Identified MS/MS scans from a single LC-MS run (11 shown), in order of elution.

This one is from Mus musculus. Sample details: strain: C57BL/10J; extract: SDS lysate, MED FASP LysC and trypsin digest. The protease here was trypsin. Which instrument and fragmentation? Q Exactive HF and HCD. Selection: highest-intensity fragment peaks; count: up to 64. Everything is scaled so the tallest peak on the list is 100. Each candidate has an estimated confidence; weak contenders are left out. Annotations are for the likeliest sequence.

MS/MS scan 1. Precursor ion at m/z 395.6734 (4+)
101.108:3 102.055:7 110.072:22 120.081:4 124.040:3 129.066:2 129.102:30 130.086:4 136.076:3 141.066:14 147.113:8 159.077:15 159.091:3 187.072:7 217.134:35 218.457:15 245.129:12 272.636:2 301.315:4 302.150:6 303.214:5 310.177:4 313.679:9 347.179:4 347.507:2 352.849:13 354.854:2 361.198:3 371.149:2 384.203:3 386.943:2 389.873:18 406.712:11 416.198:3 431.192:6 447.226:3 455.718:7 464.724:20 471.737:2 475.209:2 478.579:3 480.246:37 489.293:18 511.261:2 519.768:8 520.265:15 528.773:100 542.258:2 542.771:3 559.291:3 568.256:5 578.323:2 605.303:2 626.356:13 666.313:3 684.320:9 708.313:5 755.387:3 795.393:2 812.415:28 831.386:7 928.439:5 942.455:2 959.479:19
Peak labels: y1 at 147.113 | y2 at 310.177 | y5 at 605.303 | y6 at 708.313 | b2 at 187.072 | y1-H2O at 129.102 | y1-NH3 at 130.086 | b7-NH3^2+ at 371.149 | a2 at 159.077 | Imm-K at 101.108 | Imm-E at 102.055 | Imm-H at 110.072 | Imm-Y at 136.076
Assignment: GESQRCPNCGTHYK, probable
Probable second peptide in the scan: KPFGEHWRK/3 at m/z 395.55, with y2 at 303.214 | y3 at 489.293 | b5 at 559.291 | y4 at 626.356 | y6 at 812.415 | y7 at 959.479

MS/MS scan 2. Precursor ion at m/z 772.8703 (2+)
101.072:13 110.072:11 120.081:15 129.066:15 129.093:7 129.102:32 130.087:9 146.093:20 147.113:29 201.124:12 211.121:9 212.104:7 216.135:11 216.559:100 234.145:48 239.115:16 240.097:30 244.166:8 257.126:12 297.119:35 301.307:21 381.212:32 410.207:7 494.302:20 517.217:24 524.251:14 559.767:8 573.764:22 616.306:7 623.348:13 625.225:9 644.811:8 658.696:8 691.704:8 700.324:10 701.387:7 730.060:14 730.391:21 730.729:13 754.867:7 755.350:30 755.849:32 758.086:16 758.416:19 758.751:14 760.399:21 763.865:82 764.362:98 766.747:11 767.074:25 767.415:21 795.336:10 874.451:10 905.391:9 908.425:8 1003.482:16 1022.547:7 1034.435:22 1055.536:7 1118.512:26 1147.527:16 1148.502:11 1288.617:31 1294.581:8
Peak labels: y1 at 147.113 | y2 at 234.145 | y3 at 381.212 | y4 at 494.302 | y5 at 623.348 | y6 at 760.399 | y7 at 874.451 | y8 at 1003.482 | y9 at 1118.512 | y9^2+ at 559.767 | y10^2+ at 616.306 | y11 at 1288.617 | y11^2+ at 644.811 | b2 at 257.126 | y1-H2O at 129.102 | y1-NH3 at 130.087 | y2-H2O at 216.135 | y12-NH3^2+ at 700.324 | b2-H2O at 239.115 | b2-NH3 at 240.097 | b3-NH3 at 297.119 | b4-NH3 at 410.207 | b5-H2O at 524.251 | b8-NH3 at 905.391 | b9-NH3 at 1034.435 | b9-H2O^2+ at 517.217 | b10-H2O^2+ at 573.764 | b11-NH3 at 1294.581 | a1 at 101.072 | precursor-H2O^2+ at 763.865 | precursor-NH3^2+ at 764.362 | Imm-H at 110.072 | Imm-F at 120.081
Assignment: QQGLDENHELFSK, confident

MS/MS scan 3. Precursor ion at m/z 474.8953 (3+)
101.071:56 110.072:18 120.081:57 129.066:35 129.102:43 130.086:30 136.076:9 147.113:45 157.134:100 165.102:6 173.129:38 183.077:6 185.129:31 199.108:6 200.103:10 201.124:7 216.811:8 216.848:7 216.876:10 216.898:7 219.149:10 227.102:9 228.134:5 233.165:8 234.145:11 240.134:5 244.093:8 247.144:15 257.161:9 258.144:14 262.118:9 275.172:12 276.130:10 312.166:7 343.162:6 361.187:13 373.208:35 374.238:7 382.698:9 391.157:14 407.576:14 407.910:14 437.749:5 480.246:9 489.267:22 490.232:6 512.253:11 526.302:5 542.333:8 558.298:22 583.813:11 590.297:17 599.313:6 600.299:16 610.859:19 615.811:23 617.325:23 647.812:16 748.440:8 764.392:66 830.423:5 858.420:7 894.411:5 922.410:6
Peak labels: y1 at 147.113 | y3 at 373.208 | y8^2+ at 512.253 | y10^2+ at 590.297 | y11^2+ at 647.812 | b2 at 129.066 | b3 at 244.093 | y1-H2O at 129.102 | y1-NH3 at 130.086 | y2-H2O at 258.144 | y10-CH4SO^2+ at 558.298 | y11-CH4SO^2+ at 615.811 | b7-H2O^2+ at 343.162 | a2 at 101.071
Assignment: GADGVM[+15.9949]RTM[+15.9949]VPEK, probable

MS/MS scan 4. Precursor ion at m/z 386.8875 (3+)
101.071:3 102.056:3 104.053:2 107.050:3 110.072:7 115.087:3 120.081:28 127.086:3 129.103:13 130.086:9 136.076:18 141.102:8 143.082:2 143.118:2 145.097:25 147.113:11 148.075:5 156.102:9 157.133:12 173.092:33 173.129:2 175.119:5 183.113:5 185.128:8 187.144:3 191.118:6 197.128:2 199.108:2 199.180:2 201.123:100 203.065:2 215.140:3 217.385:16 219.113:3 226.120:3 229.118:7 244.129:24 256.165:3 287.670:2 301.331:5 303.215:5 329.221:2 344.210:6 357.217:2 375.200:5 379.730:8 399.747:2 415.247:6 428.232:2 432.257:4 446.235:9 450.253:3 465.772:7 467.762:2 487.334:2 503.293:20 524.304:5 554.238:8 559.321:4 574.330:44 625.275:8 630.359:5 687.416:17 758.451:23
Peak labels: y1 at 147.113 | y2 at 303.215 | y3 at 432.257 | y4 at 503.293 | y5 at 574.330 | y5^2+ at 287.670 | y6 at 687.416 | y6^2+ at 344.210 | y7 at 758.451 | y7^2+ at 379.730 | y8^2+ at 415.247 | y9^2+ at 465.772 | b2 at 229.118 | y1-H2O at 129.103 | y1-NH3 at 130.086 | a2 at 201.123 | int. AA-CO at 115.087 | int. AA at 143.082 | int. TA-CO at 145.097 | int. AL-CO at 157.133 | int. TA at 173.092 | int. AL at 185.128 | int. IT-CO at 187.144 | int. IT-H2O at 197.128 | int. IT at 215.140 | int. TAA-H2O at 226.120 | int. TAA at 244.129 | int. AAL at 256.165 | Imm-E at 102.056
Assignment: DITAALAAERK, confident

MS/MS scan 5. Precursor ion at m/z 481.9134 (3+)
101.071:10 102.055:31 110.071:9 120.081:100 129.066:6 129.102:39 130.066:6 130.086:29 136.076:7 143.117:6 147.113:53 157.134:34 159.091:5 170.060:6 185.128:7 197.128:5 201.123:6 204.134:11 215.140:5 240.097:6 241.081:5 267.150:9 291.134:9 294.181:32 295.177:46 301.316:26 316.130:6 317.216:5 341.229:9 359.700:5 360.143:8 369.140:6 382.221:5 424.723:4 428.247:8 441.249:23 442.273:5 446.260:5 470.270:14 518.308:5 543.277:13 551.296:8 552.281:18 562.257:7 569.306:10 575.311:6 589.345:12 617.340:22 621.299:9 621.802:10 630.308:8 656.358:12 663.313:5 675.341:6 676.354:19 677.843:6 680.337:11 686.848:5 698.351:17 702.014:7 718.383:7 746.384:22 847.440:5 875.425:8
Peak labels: y1 at 147.113 | y2 at 294.181 | y3 at 441.249 | y4 at 569.306 | y5 at 698.351 | y9^2+ at 630.308 | y10^2+ at 686.848 | b2 at 185.128 | b3 at 341.229 | b4 at 470.270 | b5 at 617.340 | b6 at 746.384 | b7 at 875.425 | y1-H2O at 129.102 | y1-NH3 at 130.086 | y4-H2O at 551.296 | y4-NH3 at 552.281 | y5-H2O at 680.337 | y9-H2O^2+ at 621.299 | y10-H2O^2+ at 677.843 | a2 at 157.134 | a4 at 442.273 | a5 at 589.345 | a6 at 718.383 | Imm-Q at 101.071 | Imm-E at 102.055 | Imm-F at 120.081 | y9-H2O^2+ M+1 at 621.802
Assignment: ALREFEEQFFK, confident
Probable second peptide in the scan: KADIDLLTEEIGK/3 at m/z 482.27, with y2 at 204.134 | y3 at 317.216 | b4 at 428.247 | y4 at 446.260 | b5 at 543.277 | b6 at 656.358 | y6 at 676.354

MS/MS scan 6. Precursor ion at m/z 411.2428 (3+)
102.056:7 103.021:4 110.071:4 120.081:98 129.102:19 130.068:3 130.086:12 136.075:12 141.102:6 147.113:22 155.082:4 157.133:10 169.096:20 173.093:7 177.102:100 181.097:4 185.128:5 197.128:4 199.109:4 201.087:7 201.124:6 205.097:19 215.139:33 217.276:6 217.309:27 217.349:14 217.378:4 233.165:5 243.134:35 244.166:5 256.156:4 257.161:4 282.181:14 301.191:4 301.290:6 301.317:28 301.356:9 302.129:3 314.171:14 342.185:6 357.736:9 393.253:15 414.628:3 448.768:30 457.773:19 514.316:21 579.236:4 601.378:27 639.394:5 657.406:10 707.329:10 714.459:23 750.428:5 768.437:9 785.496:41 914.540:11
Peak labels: y1 at 147.113 | y5 at 601.378 | y5^2+ at 301.191 | y6 at 714.459 | y6^2+ at 357.736 | y7 at 785.496 | y7^2+ at 393.253 | y8 at 914.540 | y8^2+ at 457.773 | y9^2+ at 514.316 | b2 at 205.097 | y1-H2O at 129.102 | y1-NH3 at 130.086 | y2-H2O at 257.161 | y8-H2O^2+ at 448.768 | a2 at 177.102 | int. AL-CO at 157.133 | int. EA-CO at 173.093 | int. AL at 185.128 | int. EA at 201.087 | int. LE-CO at 215.139 | int. LE at 243.134 | int. LEA at 314.171 | Imm-E at 102.056 | Imm-F at 120.081
Assignment: GFLEALGRLQK, confident

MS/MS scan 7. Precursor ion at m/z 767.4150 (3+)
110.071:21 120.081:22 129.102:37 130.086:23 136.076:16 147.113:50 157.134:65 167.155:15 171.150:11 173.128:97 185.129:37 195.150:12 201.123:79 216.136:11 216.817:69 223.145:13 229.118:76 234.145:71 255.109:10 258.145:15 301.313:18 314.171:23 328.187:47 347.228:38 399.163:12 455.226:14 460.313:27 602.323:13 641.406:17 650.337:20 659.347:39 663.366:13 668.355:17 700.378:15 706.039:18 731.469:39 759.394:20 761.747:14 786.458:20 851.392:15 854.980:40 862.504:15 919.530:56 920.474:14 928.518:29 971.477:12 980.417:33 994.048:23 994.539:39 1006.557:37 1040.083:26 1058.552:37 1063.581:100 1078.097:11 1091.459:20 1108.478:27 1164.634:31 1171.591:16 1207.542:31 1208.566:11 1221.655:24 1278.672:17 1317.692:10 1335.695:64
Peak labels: y1 at 147.113 | y14^2+ at 786.458 | y15^2+ at 854.980 | y16^2+ at 928.518 | y17^2+ at 994.048 | y18^2+ at 1058.552 | y18^3+ at 706.039 | b2 at 185.129 | b3 at 314.171 | b17^2+ at 971.477 | y1-H2O at 129.102 | y1-NH3 at 130.086 | a2 at 157.134 | precursor-NH3^3+ at 761.747 | Imm-H at 110.071 | Imm-F at 120.081
Assignment: AIEMFHFRGPSQVGDRLVLK, probable

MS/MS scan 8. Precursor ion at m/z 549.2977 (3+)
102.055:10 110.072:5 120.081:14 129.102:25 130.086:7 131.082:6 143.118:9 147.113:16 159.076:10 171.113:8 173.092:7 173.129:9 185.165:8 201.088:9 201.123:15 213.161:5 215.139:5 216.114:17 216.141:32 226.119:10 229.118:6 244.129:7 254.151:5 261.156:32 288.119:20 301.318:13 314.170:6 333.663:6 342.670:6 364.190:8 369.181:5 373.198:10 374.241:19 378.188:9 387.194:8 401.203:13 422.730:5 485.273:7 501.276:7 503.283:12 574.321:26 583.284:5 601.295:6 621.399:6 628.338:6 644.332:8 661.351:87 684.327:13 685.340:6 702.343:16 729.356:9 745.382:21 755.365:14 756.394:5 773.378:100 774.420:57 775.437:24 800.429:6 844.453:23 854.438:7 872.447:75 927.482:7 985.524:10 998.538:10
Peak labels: y1 at 147.113 | y2 at 261.156 | y2^2+ at 131.082 | y3 at 374.241 | y4 at 503.283 | y5 at 574.321 | y6 at 661.351 | b5 at 601.295 | b6 at 702.343 | b7 at 773.378 | b7^2+ at 387.194 | b8 at 872.447 | b9 at 985.524 | y1-H2O at 129.102 | y1-NH3 at 130.086 | y2-NH3 at 244.129 | y4-H2O at 485.273 | y6-NH3 at 644.332 | b5-H2O at 583.284 | b6-H2O at 684.327 | b6-H2O^2+ at 342.670 | b7-H2O at 755.365 | b7-H2O^2+ at 378.188 | b8-H2O at 854.438 | a1 at 102.055 | a7 at 745.382 | a8 at 844.453 | int. AV-CO at 143.118 | int. SA at 159.076 | int. AV at 171.113 | int. TA at 173.092 | int. SL-CO at 173.129 | int. VL-CO at 185.165 | int. AE at 201.088 | int. SL at 201.123 | int. VL at 213.161 | int. LT at 215.139 | int. SAE at 288.119 | int. AEL at 314.170 | int. LSAE at 401.203
Assignment: EDRSLTAVLSAELNK, confident

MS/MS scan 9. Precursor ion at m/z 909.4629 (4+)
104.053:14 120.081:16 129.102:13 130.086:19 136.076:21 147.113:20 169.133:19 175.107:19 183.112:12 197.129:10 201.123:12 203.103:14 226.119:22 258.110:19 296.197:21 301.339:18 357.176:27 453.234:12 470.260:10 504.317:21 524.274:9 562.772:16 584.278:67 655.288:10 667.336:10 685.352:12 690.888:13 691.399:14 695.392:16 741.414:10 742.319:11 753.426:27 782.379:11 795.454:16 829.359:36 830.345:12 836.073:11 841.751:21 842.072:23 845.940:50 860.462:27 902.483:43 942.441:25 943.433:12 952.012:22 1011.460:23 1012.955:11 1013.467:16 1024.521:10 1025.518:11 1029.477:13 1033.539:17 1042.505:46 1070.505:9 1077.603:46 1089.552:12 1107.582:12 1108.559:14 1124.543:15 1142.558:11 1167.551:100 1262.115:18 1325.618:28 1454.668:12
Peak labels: y1 at 147.113 | y12^2+ at 695.392 | y15^2+ at 845.940 | y16^2+ at 902.483 | y17^2+ at 952.012 | y18^2+ at 1033.539 | y27^3+ at 1042.505 | b2 at 201.123 | y1-H2O at 129.102 | y1-NH3 at 130.086 | b2-H2O at 183.112 | b3-H2O at 296.197 | Imm-F at 120.081 | Imm-Y at 136.076
Assignment: VTLPVPDQEGQEEFYVLGEDARAQPQNLARHK, probable

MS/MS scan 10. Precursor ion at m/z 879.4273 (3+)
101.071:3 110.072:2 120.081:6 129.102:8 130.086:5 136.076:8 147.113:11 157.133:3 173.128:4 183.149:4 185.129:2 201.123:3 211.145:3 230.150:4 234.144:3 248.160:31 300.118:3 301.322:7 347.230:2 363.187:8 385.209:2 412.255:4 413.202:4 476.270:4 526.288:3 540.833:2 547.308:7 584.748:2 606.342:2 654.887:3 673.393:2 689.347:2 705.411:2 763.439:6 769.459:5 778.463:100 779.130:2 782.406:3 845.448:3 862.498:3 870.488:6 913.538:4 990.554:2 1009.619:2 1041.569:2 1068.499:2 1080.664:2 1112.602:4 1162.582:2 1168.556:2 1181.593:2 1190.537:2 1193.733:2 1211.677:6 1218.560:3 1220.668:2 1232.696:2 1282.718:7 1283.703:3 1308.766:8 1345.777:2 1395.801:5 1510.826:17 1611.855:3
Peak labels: y1 at 147.113 | y2 at 234.144 | y3 at 347.230 | y7 at 763.439 | y8 at 862.498 | y9 at 990.554 | y11 at 1220.668 | y20^2+ at 1218.560 | b2 at 201.123 | b9^2+ at 584.748 | y1-H2O at 129.102 | y1-NH3 at 130.086 | a2 at 173.128 | Imm-Q at 101.071 | Imm-F at 120.081 | Imm-Y at 136.076
Assignment: VTYM[+15.9949]EEERNFTTEQVTAMLLSK, probable

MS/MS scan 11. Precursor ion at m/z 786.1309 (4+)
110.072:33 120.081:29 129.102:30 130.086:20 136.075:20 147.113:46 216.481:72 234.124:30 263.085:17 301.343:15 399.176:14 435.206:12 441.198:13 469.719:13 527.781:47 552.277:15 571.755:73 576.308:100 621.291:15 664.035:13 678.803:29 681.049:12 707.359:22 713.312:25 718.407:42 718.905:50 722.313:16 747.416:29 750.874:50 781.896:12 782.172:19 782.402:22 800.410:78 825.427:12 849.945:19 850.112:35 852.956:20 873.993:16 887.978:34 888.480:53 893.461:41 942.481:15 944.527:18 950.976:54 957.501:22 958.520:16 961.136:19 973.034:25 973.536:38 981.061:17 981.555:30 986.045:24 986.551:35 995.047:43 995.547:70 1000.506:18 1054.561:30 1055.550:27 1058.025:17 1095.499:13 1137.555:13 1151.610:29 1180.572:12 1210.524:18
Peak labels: y1 at 147.113 | y5 at 552.277 | y13^2+ at 707.359 | y14^2+ at 750.874 | y15^2+ at 800.410 | y16^2+ at 849.945 | y17^2+ at 893.461 | y18^2+ at 950.976 | y19^2+ at 1000.506 | y20^2+ at 1058.025 | y23^2+ at 1180.572 | b3 at 399.176 | b7^2+ at 435.206 | b10^2+ at 571.755 | b11^2+ at 621.291 | b12^2+ at 678.803 | b13^2+ at 722.313 | y1-H2O at 129.102 | y1-NH3 at 130.086 | b8-H2O^2+ at 469.719 | b13-H2O^2+ at 713.312 | a2 at 234.124 | Imm-H at 110.072 | Imm-F at 120.081 | Imm-Y at 136.075
Assignment: NFHFVHSSADVDSVVSGTLRSAFEYGGQK, probable